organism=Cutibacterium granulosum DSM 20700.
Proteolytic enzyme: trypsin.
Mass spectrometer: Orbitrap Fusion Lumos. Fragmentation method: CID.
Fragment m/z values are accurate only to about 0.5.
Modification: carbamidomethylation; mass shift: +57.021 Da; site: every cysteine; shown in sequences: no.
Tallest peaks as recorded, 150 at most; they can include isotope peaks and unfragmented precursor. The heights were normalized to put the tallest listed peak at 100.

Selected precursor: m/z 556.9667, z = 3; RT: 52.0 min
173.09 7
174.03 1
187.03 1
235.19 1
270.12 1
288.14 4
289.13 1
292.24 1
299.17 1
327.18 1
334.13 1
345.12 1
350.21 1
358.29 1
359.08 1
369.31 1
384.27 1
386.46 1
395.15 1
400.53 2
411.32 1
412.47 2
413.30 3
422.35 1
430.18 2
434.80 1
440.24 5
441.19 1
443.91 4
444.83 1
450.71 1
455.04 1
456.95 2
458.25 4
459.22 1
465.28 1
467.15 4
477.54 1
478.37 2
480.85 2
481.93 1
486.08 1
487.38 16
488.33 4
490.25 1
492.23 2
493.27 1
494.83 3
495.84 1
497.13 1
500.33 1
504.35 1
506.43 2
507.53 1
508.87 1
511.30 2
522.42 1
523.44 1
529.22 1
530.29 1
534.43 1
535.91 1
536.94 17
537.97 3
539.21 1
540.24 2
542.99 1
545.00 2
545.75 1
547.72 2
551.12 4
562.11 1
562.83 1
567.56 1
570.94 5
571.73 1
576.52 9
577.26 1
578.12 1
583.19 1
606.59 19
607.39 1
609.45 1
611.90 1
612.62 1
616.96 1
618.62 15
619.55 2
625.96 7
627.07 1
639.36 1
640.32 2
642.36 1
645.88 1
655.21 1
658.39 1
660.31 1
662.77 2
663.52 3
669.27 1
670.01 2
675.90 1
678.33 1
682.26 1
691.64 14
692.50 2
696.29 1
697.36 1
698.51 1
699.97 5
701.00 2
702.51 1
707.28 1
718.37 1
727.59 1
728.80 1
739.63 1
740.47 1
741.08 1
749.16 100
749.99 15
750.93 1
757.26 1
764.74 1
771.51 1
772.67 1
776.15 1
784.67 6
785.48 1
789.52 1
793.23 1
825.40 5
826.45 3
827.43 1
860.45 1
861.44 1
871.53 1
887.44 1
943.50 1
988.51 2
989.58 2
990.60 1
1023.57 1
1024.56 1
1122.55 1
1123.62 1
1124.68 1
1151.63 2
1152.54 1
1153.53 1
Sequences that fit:
#1 TAN(deam)GLAEVIWQGRPR: 98%
Molecular formula: C73H117N23O22; Calculated mass: 1667.8744 Da; Mass error: +2.3 ppm; Observed mass: 1667.878 Da
Annotation: 749.16 y13++ | 606.59 y10++ | 691.64 y12++ | 173.09 b2 | 784.67 y14++ | 570.94 y9++ | 440.24 b5-H2O | 288.14 b3 | 458.25 b5 | 551.12 parent-H2O+++ | 511.30 b6-H2O | 456.95 y7++ | 441.19 b5-H2O isotope | 459.22 b5 isotope